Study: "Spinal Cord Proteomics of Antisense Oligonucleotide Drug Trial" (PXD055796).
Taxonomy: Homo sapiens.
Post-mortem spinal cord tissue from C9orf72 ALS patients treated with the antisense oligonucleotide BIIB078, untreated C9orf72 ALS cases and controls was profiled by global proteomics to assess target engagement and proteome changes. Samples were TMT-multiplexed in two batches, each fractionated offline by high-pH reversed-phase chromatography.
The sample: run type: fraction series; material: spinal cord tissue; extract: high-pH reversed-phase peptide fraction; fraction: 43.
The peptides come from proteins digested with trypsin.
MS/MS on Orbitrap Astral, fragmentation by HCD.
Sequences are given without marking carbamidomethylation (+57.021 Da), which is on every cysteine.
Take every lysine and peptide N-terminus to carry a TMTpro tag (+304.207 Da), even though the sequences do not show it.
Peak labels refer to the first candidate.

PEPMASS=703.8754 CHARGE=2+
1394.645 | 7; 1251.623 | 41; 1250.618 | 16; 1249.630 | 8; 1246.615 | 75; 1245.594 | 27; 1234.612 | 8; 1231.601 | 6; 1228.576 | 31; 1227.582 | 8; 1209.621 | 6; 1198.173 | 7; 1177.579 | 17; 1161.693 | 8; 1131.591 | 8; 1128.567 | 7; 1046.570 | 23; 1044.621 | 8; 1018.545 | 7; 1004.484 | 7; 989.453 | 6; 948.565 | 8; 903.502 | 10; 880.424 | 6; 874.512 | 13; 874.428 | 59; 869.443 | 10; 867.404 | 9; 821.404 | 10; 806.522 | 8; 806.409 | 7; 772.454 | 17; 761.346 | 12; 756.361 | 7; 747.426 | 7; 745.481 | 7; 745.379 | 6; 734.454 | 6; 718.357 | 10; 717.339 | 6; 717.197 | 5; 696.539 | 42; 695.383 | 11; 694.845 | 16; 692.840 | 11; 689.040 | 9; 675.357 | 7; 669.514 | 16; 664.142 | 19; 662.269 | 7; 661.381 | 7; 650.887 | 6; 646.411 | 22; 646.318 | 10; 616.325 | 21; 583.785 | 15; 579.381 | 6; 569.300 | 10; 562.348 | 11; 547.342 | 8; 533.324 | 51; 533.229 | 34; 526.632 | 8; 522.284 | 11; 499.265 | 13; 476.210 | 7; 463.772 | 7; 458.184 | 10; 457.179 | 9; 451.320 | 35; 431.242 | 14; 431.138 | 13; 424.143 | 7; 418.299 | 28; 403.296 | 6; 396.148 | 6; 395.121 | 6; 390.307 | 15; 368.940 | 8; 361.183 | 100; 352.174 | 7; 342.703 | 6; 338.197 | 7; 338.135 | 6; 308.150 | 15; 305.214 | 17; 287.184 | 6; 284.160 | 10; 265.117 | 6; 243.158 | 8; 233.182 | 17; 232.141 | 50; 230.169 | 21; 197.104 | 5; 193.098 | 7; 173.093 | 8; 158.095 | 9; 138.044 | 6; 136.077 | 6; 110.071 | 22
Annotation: 232.141 = y2, 361.183 = y3, 476.210 = y4, 533.229 = y5, 662.269 = y6, 761.346 = y7, 874.428 = y8, 989.453 = y9, 418.299 = b1, 533.324 = b2, 646.411 = b3, 745.481 = b4, 874.512 = b5, 1046.570 = b7, 158.095 = y1-NH3, 390.307 = a1, 431.138 = internal EGDE, 305.214 = intact tag
Best hit: IDLVEGDEGR
ID confidence: 99%
Modifications: only the fixed ones
Molecular formula: C53[13C]7H100N14[15N]2O22
Monoisotopic mass: 1405.7374 Da
Error: -0.8 ppm
Cleavages seen: 8 of 9
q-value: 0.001
Neutral mass: 1405.736 Da
Cleavage: one end was not made by the enzyme
Residues the ladder does not order: G9-R10